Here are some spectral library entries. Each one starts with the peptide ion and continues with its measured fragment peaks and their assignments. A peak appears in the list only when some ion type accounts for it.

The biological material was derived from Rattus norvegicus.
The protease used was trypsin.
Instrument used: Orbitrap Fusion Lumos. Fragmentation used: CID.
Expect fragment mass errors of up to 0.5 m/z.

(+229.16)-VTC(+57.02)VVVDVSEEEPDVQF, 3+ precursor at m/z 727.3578
276.22 10 "y2-H2O"
294.14 11 "y2"
394.81 33 "b5^2+"
444.30 21 "b6^2+"
501.78 17 "b7^2+"
551.44 100 "b8^2+"
585.86 20 "b9-H2O^2+"
594.86 40 "b9^2+"
605.29 78 "y5"
606.33 15 "y5 iso1"
650.42 28 "b10-H2O^2+"
659.41 8 "b10^2+"
689.35 27 "b4"
788.50 71 "b5 or b12^2+"
863.40 24 "y7"
887.57 45 "b6"
888.62 7 "b6 iso1"
894.52 8 "b14^2+"
943.95 68 "b15^2+"
992.48 17 "y8"
1002.59 33 "b7"
1008.13 19 "b16^2+"
1079.50 28 "y9"
1101.67 58 "b8"
1102.67 8 "b8 iso1"
1188.71 12 "b9"
1317.76 9 "b10"
1446.85 6 "b11"
1575.92 27 "b12"
Certainty: confident

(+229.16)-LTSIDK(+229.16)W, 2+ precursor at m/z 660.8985
315.21 8 "a1"
343.24 13 "b1"
444.30 9 "b2"
531.34 7 "b3"
558.90 36 "b6^2+"
562.37 100 "y2"
644.42 11 "b4"
651.95 45 "p-H2O^2+"
677.42 11 "y3"
759.46 96 "b5"
760.46 7 "b5 iso1"
790.48 6 "y4"
877.46 15 "y5"
978.57 37 "y6"
979.60 4 "y6 iso1"
Certainty: confident

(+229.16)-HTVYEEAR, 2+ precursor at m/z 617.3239
229.16 4 "y2-NH3"
246.20 46 "y2"
339.23 4 "a1"
367.20 12 "b1"
375.22 16 "y3"
468.28 8 "b2"
539.28 4 "a3"
549.28 4 "b3-H2O"
567.33 18 "b3"
608.39 100 "p-H2O^2+"
667.28 9 "y5"
730.39 14 "b4"
766.31 11 "y6"
831.41 4 "a5"
859.43 31 "b5"
867.45 37 "y7"
960.55 7 "a6"
970.41 6 "b6-H2O"
988.50 87 "b6"
989.47 5 "b6 iso1"
1059.56 17 "b7"
Certainty: confident

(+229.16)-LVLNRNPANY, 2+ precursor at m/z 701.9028
279.18 2 "y2-NH3"
296.16 2 "y2"
315.16 5 "a1"
343.29 14 "b1"
413.22 12 "b5^2+"
442.28 15 "b2"
464.23 6 "y4"
470.34 15 "b6^2+"
554.38 22 "b8^2+"
555.39 12 "b3"
578.28 2 "y5"
611.60 100 "b9^2+"
669.32 12 "b4"
693.27 69 "p-H2O^2+"
734.32 3 "y6"
808.49 4 "b5-NH3"
825.52 8 "b5"
831.33 2 "y7-NH3"
848.40 10 "y7"
922.59 20 "b6-NH3"
939.67 9 "b6"
944.48 3 "y8-NH3"
961.52 22 "y8"
1060.58 31 "y9"
1090.66 4 "b8-NH3"
1107.71 6 "b8"
Certainty: confident